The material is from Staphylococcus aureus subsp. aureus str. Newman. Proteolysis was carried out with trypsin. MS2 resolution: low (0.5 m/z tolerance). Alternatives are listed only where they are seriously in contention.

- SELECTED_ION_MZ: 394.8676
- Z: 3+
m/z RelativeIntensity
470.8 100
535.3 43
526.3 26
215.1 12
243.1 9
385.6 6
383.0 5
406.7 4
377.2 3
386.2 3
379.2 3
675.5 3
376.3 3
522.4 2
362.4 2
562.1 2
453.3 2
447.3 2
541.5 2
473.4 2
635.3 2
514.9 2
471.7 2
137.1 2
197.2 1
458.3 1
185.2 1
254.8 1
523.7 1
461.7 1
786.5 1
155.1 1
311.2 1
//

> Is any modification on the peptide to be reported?
Yes, report a heavy SILAC label on K10.

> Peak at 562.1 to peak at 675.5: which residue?
They sit 113.4 apart, and that matches leucine or isoleucine (L/I) (residue mass 113.1).

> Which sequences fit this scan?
{"LEGAHLDYEK[Label:13C(6)15N(2)]": "very high, 99%"}

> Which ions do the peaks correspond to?
447.3 y3; 562.1 y4; 675.5 y5; 406.7 y6++; 470.8 y8++; 535.3 y9++; 243.1 b2; 526.3 y9-H2O++; 215.1 a2

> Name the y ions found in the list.
y3, y4, y5, y6, y8 and y9.

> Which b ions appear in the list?
b2.